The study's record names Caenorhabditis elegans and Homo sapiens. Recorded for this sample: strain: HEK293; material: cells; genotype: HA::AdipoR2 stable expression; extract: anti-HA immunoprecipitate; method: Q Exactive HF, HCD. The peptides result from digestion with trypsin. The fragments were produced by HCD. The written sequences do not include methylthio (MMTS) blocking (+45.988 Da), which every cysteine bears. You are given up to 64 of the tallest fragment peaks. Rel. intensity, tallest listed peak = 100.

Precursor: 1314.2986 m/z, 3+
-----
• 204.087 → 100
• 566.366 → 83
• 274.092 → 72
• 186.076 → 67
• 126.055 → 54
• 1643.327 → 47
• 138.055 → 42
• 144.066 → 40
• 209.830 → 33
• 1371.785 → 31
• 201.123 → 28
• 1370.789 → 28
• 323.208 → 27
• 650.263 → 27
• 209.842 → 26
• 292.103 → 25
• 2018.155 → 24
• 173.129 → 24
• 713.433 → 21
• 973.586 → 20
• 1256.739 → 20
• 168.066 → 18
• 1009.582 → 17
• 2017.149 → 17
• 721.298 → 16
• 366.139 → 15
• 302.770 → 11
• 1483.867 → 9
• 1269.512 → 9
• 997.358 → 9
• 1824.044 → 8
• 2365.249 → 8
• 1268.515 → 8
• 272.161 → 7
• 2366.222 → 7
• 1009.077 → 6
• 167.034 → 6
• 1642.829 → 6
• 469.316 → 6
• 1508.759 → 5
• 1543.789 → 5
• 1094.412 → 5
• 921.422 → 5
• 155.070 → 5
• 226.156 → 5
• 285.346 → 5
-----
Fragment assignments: none made
Possible peptides: no peptide assigned